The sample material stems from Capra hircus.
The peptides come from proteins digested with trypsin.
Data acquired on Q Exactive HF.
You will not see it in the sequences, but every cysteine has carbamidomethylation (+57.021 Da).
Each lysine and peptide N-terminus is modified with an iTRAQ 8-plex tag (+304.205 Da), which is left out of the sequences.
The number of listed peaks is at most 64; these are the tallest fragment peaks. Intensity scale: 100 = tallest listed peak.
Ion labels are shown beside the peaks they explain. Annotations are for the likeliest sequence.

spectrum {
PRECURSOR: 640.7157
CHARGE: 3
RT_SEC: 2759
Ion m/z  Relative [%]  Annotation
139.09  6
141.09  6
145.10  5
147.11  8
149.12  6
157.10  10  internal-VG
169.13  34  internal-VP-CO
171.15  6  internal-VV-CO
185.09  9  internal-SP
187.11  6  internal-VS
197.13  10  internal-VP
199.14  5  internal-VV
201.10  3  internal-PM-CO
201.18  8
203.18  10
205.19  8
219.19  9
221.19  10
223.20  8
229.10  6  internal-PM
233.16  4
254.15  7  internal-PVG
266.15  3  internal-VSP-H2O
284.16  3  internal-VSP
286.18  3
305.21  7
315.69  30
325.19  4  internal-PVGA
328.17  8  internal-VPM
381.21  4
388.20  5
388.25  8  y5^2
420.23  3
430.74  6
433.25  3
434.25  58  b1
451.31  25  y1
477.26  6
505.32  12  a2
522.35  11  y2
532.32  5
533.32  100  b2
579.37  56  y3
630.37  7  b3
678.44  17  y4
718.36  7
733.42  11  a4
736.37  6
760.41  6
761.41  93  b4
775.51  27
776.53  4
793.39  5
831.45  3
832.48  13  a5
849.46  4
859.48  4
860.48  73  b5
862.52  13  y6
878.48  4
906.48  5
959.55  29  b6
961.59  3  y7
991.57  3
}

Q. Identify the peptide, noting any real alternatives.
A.
#1 EVPMVVVSPVGAK (confident)